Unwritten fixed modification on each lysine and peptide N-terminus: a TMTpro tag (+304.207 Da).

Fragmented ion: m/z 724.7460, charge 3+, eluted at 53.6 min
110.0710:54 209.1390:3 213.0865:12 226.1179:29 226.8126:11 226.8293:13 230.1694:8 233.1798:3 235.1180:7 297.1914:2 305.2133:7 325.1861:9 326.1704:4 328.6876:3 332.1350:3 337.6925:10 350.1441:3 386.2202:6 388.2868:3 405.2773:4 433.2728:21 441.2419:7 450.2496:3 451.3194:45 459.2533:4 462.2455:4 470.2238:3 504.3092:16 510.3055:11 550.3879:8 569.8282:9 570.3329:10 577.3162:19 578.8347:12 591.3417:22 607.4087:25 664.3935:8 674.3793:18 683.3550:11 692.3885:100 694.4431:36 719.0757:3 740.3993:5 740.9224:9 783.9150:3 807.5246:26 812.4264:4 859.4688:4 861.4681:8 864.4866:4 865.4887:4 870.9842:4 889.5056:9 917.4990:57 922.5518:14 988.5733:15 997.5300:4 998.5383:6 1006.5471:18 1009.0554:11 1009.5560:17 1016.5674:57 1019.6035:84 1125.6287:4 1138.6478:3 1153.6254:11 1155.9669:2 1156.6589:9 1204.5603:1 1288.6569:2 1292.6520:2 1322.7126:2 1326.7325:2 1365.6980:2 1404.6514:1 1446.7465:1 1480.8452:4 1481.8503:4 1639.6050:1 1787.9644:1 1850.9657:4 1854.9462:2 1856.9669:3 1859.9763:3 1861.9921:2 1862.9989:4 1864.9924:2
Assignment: QASTPQVHPDLSGVK 99%
Mods: only the fixed ones; Elemental formula: C83[13C]14H160N22[15N]4O29; Monoisotopic mass: 2171.2196 Da; Error: -1.6 ppm; Bonds covered: 13 of 14; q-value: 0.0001; Residues whose order the peaks leave open: P5-Q6
Fragment ions: imm(H) (110.0710); internal PD (213.0865); internal PQ (226.1179); internal HP (235.1180); cleaved tag (305.2133); internal PQV (325.1861); internal PDL (326.1704); internal HPD (350.1441); a1 (405.2773); b1 (433.2728); y1 (451.3194); internal PQVH (462.2455); internal PDLSG (470.2238); b2 (504.3092); y7++ (510.3055); y2 (550.3879); y8-H2O++ (569.8282); y8-H2O++ iso1 (570.3329); b8++ (577.3162); y8++ (578.8347); b3 (591.3417); y3 (607.4087); a4 (664.3935); b4-H2O (674.3793); b10++ (683.3550); b4 (692.3885); y4 (694.4431); prec-NH3+++ (719.0757); y11++ (740.9224); y5 (807.5246); a6 (889.5056); b6 (917.4990); y6 (922.5518); a7 (988.5733); b7 (1016.5674); y7 (1019.6035); a8 (1125.6287); y8-H2O (1138.6478); b8 (1153.6254); y8 (1156.6589); b10 (1365.6980); y11 (1480.8452); y11 iso1 (1481.8503)

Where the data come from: Species of origin: Bdellovibrio bacteriovorus HD100. Sample details: strain: HD100 and K-12 MG1655; material: cell pellet; genotype: wild type; medium: Ca/HEPES buffer. Digestion protease: trypsin. The peptides were measured on Orbitrap Fusion Lumos.